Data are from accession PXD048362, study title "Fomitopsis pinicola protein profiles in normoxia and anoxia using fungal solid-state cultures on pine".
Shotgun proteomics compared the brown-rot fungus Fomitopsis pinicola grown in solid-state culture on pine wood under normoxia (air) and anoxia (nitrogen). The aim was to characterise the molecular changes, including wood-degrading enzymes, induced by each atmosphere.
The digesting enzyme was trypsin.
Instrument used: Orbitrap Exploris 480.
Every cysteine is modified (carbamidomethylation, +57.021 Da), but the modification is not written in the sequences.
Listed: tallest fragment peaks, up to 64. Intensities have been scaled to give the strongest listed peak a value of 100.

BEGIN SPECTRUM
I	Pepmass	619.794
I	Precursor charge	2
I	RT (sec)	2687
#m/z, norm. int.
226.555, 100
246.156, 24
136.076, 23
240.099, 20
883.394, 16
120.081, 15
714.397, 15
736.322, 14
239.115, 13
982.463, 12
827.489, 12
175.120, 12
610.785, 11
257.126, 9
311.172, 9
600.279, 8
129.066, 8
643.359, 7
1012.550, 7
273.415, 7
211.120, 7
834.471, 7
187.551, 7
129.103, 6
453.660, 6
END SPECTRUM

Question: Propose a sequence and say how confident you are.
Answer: QQVFDPYDAR, 99%

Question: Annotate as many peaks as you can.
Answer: 175.120 y1, 246.156 y2, 736.322 y6, 883.394 y7, 982.463 y8, 257.126 b2, 239.115 b2-H2O, 240.099 b2-NH3, 600.279 b5-H2O, 610.785 parent-H2O^2, 120.081 imm. F, 136.076 imm. Y